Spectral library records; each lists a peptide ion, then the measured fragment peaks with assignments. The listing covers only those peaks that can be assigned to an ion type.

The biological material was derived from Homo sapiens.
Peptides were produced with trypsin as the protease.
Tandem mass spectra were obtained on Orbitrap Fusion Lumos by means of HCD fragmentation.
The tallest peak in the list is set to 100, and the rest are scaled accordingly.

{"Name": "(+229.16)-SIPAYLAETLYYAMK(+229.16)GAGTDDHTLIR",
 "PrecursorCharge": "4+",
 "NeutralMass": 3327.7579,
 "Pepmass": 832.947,
 "peaks": [[136.076,37,"immonium Y"],[175.119,8,"y1"],[201.087,7,"internal-AE"],[230.170,12,"cleaved tag"],[284.124,13,"internal-AET-H2O"],[302.135,4,"internal-AET"],[317.202,5,"b1"],[402.292,4,"a2"],[430.288,24,"b2"],[560.344,3,"internal-AMK(+229.16)"],[570.383,3,"a4"],[598.377,50,"b4"],[622.371,3,"y5-NH3"],[639.395,34,"y5"],[723.407,4,"internal-YAMK(+229.16)"],[733.446,12,"a5"],[754.421,14,"y6"],[756.922,10,"y12++"],[761.440,100,"b5"],[822.441,18,"y13++"],[857.960,21,"y14++"],[858.462,26,"y14++ 13C"],[874.524,34,"b6"],[930.986,3,"y15-NH3++"],[939.492,30,"y15++"],[945.558,14,"b7"],[1012.018,2,"y16-H2O++"],[1012.519,6,"y16-NH3++"],[1021.022,37,"y16++"],[1021.525,56,"y16++ 13C"],[1027.518,9,"y9"],[1074.604,7,"b8"],[1077.561,11,"y17++"],[1078.066,17,"y17++ 13C"],[1098.558,3,"y10"],[1128.088,10,"y18++"],[1128.590,15,"y18++ 13C"],[1155.574,13,"y11"],[1175.644,5,"b9"],[1192.612,6,"y19++"],[1219.621,3,"y20-NH3++"],[1228.123,4,"y20++"],[1228.630,11,"y20++ 13C"]]}
How sure: 0.99

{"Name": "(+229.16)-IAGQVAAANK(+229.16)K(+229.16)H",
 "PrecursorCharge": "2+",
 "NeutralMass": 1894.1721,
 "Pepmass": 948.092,
 "peaks": [[230.170,66,"cleaved tag"],[315.260,27,"a1"],[343.254,39,"b1"],[414.292,22,"b2"],[471.316,12,"b3"],[513.334,13,"y2"],[571.375,16,"a4"],[599.373,45,"b4"],[670.448,8,"a5"],[691.930,12,"b10++"],[698.442,31,"b5"],[741.455,9,"y10++"],[769.474,20,"b6"],[776.971,24,"y11++"],[840.515,19,"b7"],[870.556,100,"b11++"],[939.082,23,"p-H2O++"],[984.645,19,"y4"],[1025.583,10,"b9"],[1055.662,13,"y5"],[1126.700,18,"y6"],[1197.739,25,"y7"],[1296.820,14,"y8"],[1382.841,11,"b10"],[1481.886,18,"y10"],[1552.922,18,"y11"]]}
How sure: 0.99

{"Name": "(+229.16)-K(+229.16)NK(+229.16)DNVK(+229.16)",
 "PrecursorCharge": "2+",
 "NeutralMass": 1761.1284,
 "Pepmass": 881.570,
 "peaks": [[230.170,98,"cleaved tag"],[376.277,56,"y1"],[475.346,16,"y2"],[587.388,78,"b4++"],[589.390,99,"y3"],[644.406,27,"b5++"],[693.941,25,"b6++"],[704.410,17,"y4"],[872.567,53,"p-H2O++"],[873.059,85,"p-NH3++"],[1061.678,12,"y5"],[1173.761,100,"b4"],[1175.723,29,"y6"],[1287.795,24,"b5"]]}
How sure: 0.99

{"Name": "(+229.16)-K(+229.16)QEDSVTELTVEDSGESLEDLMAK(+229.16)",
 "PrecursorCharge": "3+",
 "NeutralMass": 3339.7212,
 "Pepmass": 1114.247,
 "peaks": [[230.169,14,"cleaved tag"],[376.275,27,"y1"],[422.766,4,"b3++"],[447.312,33,"y2"],[480.281,36,"b4++"],[523.797,15,"b5++"],[573.331,20,"b6++"],[578.352,29,"y3"],[587.428,5,"b1"],[614.850,10,"b7-H2O++"],[623.855,24,"b7++"],[679.370,18,"b8-H2O++"],[688.376,100,"b8++"],[691.436,31,"y4"],[744.919,55,"b9++"],[786.437,86,"b10-H2O++"],[795.442,42,"b10++"],[806.464,26,"y5"],[835.970,19,"b11-H2O++"],[844.979,6,"b11++"],[909.498,17,"b12++"],[935.506,28,"y6"],[959.553,15,"b4"],[967.010,25,"b13++"],[1001.515,4,"b14-H2O++"],[1010.530,8,"b14++"],[1039.045,5,"b15++"],[1046.583,6,"b5"],[1048.591,16,"y7"],[1103.557,9,"b16++"],[1135.622,25,"y8"],[1138.068,6,"b17-H2O++"],[1145.651,10,"b6"],[1147.078,5,"b17++"],[1264.661,6,"y9"],[1321.682,14,"y10"],[1375.749,11,"b8"],[1408.720,12,"y11"],[1488.827,7,"b9"],[1523.740,9,"y12"],[1652.794,6,"y13"]]}
How sure: 0.99

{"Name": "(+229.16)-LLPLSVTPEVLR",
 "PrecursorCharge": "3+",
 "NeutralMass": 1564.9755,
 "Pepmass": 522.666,
 "peaks": [[173.128,4,"internal-LS-CO"],[175.119,14,"y1"],[199.108,4,"internal-TP"],[201.124,6,"internal-LS"],[227.103,10,"internal-PE"],[230.170,40,"cleaved tag"],[271.177,4,"y2-NH3"],[288.153,5,"internal-SVT"],[307.187,28,"y5++"],[326.173,8,"internal-PEV"],[343.255,19,"b1"],[370.247,4,"y3-NH3"],[387.269,18,"y3"],[456.338,95,"b2"],[516.317,13,"y4"],[596.343,7,"y5-NH3"],[613.366,100,"y5"],[638.476,7,"a4"],[666.473,30,"b4"],[714.414,29,"y6"],[735.494,39,"b5-H2O"],[753.506,38,"b5"],[813.478,9,"y7"],[834.568,5,"b6-H2O"],[852.573,9,"b6"],[900.507,19,"y8"]]}
How sure: 0.99